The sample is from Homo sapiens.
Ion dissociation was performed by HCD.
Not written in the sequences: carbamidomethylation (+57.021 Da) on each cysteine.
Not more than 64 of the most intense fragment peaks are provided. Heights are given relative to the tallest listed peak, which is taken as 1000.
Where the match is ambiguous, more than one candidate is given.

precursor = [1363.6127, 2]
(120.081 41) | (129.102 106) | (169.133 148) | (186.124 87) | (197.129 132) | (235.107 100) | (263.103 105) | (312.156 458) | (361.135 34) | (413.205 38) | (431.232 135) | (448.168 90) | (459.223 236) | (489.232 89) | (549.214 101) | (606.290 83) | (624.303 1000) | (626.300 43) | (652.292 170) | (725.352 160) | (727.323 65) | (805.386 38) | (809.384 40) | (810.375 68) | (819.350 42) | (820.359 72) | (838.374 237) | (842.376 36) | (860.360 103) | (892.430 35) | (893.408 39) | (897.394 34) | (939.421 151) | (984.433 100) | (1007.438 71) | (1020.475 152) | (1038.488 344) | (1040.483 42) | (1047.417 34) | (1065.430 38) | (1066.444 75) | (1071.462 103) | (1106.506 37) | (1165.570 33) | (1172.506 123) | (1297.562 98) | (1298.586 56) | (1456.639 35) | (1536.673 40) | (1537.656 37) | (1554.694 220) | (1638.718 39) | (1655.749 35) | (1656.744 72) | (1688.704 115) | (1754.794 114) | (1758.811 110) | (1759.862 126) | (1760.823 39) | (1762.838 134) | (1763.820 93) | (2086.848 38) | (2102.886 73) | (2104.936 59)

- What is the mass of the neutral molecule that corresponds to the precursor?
  Take the m/z, subtract 1.00728, multiply what remains by 2, and you get 2725.211 Da.

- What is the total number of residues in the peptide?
  26 residues long.

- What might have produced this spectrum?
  {"DSTGKYWTVGSDSAVTSSGDTPVDFF": 0.99}

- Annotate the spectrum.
  y5 (624.303), y6 +T (725.352), y8 +GD (897.394), y9 +S (984.433), y10 +S (1071.462), y11 +T (1172.506), y17 (1688.704), b4 (361.135), b5 +K (489.232), b6 +Y (652.292), b7 +W (838.374), b8 +T (939.421), b9 +V (1038.488), b12 +GSD (1297.562), b15 +SAV (1554.694), b16 +T (1655.749), b21 (2102.886), y5-H2O (606.290), b7-H2O (820.359), b9-H2O (1020.475), b15-H2O (1536.673), b15-NH3 (1537.656), b16-NH3 (1638.718), a7 (810.375), internal PV-CO (169.133), internal GK (186.124), internal PV (197.129), internal DF-CO (235.107), internal DF (263.103), internal PVD (312.156), internal DTPV (413.205), internal PVDF (459.223), immonium F (120.081)

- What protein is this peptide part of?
  Fascin (FSCN1, Q16658), residues 427 to 452.

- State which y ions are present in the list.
  y5, y6, y8, y9, y10, y11 and y17.